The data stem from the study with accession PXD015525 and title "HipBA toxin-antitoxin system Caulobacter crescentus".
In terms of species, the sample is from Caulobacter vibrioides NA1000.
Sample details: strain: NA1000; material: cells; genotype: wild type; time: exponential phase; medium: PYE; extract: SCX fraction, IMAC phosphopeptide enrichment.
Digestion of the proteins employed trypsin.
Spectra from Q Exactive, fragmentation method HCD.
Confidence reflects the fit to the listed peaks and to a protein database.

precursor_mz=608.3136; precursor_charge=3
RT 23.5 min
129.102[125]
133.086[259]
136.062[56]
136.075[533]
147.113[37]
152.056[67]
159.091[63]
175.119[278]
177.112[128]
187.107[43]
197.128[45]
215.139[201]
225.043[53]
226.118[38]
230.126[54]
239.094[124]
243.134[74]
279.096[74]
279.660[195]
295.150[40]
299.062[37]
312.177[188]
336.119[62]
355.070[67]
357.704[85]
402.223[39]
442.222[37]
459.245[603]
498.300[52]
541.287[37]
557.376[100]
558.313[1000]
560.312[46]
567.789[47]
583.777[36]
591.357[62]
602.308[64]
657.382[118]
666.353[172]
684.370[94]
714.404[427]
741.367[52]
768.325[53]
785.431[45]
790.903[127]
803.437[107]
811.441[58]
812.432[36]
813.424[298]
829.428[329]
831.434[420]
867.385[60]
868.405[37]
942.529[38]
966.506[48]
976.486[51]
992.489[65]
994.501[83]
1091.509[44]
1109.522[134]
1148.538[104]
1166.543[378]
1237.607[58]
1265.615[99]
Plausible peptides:
1. ELVREGFYDGVVFHR [99%]
Mods: none; Molecular formula: C84H123N23O23; Error: +1.5 ppm; Intensity explained: 79%; Protein's organism: Caulobacter vibrioides; Neutral mass: 1821.919 Da; Order taken from the database: E1-L2, E5-G6
Peak annotations: 558.313 y4, 459.245 y3, 136.075 imm. Y, 714.404 y6, 831.434 b7, 1166.543 b10, 829.428 y7, 813.424 b7-H2O, 175.119 y1, 215.139 a2, 279.660 y4 2+, 312.177 y2, 666.353 b6-H2O, 1109.522 b9, 790.903 y13 2+, 657.382 y5, 803.437 a7, 1148.538 b10-H2O, 1265.615 b11, 684.370 b6, 357.704 y6 2+, 994.501 b8, 243.134 b2, 279.096 YD internal, 992.489 y8, 602.308 p-H2O 3+, 336.119 YDG internal, 230.126 y3 2+, 498.300 b4, 741.367 y12 2+, 976.486 b8-H2O, 966.506 a8, 1091.509 b9-H2O, 295.150 y2-NH3, 442.222 y3-NH3, 541.287 y4-NH3, 583.777 b10 2+